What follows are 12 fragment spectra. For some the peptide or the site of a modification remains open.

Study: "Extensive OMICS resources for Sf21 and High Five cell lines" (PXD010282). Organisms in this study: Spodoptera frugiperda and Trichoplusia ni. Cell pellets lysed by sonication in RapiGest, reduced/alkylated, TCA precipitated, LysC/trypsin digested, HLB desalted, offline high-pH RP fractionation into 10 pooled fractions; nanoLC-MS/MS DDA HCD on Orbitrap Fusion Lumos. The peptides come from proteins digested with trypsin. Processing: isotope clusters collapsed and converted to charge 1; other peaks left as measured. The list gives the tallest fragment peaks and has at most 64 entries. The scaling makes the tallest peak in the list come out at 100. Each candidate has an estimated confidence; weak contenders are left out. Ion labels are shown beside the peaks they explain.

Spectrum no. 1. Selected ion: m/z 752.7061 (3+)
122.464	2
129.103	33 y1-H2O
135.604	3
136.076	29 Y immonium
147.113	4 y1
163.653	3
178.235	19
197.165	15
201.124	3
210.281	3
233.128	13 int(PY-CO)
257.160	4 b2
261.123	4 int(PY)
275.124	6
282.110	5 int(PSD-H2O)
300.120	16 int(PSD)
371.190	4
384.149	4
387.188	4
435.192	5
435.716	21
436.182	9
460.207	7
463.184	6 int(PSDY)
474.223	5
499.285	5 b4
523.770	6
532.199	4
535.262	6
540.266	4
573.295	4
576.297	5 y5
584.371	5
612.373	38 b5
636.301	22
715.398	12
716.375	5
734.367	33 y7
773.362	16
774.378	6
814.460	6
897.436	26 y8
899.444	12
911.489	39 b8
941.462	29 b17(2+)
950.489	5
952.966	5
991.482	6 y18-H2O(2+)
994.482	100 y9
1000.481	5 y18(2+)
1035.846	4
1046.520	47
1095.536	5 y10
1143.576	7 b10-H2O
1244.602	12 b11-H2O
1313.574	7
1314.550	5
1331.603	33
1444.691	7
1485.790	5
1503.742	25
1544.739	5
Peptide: KQELLPSDYSTPYSASNVEK, 99%
From protein: Microtubule-associated protein futsch-like isoform X1 (LOC113495975, A0A7E5VRM3)

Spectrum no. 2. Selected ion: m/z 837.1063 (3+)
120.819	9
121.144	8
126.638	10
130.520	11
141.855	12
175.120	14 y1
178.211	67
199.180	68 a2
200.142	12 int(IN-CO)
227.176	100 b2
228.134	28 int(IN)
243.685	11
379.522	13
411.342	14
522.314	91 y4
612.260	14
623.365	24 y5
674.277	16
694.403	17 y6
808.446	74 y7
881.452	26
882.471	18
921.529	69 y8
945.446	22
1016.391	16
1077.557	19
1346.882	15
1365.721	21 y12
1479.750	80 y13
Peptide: LLINYDANINETDVLNATPLHR, 90%
From protein: 26S proteasome non-ATPase regulatory subunit 10-like (LOC113491982, A0A7E5V9R7)

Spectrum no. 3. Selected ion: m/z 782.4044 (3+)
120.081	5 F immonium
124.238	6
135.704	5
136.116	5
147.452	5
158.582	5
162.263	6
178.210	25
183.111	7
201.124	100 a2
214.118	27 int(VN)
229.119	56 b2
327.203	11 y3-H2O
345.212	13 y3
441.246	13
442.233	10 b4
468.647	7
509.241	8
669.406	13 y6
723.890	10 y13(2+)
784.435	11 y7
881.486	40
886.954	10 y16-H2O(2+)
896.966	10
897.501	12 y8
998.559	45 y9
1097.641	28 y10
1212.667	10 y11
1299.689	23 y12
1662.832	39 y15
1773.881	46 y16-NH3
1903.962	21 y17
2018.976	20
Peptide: DIVNLQSEFSDVTLDRPAPTK, 99%
From protein: Kinesin-like protein KIF20B isoform X1 (LOC113499871, A0A7E5W7P1)

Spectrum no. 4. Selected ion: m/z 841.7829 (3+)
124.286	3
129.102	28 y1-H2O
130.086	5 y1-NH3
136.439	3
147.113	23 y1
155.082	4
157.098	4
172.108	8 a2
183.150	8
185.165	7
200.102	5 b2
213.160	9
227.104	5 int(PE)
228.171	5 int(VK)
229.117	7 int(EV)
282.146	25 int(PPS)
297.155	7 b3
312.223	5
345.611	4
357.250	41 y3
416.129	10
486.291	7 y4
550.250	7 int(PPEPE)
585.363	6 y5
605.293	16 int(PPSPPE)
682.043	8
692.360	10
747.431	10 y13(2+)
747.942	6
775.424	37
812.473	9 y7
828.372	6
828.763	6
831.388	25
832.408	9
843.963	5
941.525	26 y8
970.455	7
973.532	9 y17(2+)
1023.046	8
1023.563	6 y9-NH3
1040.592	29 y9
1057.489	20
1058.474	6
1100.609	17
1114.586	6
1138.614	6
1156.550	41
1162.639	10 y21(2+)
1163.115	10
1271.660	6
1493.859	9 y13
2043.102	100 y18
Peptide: QAPPSPPEPEPEVKVEQVVEPIK, 99%
From protein: Nesprin-1-like isoform X1 (LOC113497210, A0A7E5VVT2)

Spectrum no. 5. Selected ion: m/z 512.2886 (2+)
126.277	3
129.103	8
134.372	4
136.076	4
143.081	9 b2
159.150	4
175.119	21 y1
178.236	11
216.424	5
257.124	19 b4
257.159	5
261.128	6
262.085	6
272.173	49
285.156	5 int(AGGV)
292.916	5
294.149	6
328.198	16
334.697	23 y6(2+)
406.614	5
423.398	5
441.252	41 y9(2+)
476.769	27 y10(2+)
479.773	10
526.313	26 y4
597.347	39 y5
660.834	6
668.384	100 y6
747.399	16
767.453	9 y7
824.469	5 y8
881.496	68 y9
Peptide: AAGGVAAHTLR, 99%
From protein: Uncharacterized protein LOC113505691 isoform X1 (LOC113505691, A0A7E5WUS7)

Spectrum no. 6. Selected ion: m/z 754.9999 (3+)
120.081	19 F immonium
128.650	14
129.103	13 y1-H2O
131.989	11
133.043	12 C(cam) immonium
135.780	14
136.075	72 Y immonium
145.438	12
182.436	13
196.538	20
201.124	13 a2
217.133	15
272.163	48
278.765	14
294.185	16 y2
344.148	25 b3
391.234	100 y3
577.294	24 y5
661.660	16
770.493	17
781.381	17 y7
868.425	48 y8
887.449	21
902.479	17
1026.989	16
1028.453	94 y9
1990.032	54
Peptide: LDDLEDGQSYVC(cam)SGFGEPFK, 90%

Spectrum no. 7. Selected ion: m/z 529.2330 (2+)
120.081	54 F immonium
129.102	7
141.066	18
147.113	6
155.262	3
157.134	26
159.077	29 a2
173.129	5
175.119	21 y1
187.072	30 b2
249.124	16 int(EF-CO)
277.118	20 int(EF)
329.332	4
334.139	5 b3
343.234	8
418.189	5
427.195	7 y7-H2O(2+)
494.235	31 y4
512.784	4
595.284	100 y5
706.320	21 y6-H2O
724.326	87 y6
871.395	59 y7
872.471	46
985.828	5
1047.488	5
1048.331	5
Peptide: GEFETGFDR, 99%

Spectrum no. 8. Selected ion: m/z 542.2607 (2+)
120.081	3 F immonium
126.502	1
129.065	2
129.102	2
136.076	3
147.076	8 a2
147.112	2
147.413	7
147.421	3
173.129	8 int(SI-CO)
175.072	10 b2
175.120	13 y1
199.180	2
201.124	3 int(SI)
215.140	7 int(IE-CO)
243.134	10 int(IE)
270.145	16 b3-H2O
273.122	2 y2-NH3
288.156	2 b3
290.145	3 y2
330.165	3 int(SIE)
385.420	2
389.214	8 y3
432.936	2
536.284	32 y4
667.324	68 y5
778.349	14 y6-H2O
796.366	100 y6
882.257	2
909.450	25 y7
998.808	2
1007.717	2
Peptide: SSIEMFVDR, 99%

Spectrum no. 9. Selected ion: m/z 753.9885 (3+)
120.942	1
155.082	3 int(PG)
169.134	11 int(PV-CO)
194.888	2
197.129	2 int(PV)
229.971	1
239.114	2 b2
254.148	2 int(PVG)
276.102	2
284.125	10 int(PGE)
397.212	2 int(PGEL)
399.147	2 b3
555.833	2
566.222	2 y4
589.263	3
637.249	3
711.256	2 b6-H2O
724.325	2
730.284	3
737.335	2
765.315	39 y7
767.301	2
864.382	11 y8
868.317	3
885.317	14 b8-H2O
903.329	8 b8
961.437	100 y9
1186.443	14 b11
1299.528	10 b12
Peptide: THC(cam)ENSSSPGELPVGAAC(cam)C(cam)AR, 90%
From protein: Maternal protein tudor-like isoform X1 (LOC113498000, A0A7E5VZE7)

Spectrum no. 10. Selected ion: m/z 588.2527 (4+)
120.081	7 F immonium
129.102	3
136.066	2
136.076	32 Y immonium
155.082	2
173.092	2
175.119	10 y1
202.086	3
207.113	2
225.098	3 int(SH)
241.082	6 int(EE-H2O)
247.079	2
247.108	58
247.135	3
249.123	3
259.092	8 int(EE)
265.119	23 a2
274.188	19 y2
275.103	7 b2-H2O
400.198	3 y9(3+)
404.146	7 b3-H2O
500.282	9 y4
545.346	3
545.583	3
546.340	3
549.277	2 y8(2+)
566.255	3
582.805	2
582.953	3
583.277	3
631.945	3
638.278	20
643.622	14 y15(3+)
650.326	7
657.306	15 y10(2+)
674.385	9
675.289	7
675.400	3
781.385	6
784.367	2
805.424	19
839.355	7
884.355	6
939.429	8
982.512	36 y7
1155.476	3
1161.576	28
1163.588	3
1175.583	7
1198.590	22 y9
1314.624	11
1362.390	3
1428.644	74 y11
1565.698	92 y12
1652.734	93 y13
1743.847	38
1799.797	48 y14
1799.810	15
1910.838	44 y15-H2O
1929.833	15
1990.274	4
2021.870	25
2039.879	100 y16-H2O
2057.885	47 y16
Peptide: EYEEFSHDDTDYYRPEVR, 99%
From protein: Zinc phosphodiesterase ELAC protein 2 (LOC113492130, A0A7E5VAF5)

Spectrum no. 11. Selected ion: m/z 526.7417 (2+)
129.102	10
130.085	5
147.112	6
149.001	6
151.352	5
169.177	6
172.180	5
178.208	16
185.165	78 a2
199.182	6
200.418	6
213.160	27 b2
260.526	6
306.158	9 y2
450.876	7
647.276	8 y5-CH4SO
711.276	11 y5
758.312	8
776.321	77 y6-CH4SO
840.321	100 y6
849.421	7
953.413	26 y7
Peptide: VLEEM(ox)EMR, 85%; or VLEEMEM(ox)R, 15%
Localization is not certain.
From protein: Protein lin-7 homolog (LOC118267013, A0A2H1WWF0)

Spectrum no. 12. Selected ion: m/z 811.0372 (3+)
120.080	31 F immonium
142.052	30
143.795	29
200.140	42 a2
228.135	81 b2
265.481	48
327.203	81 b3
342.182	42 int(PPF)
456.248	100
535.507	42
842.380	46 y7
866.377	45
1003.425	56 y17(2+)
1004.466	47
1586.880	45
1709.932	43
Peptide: NLVVPPFPDTEYGC(cam)YMAESNK, 60%; or another sequence or form, 40%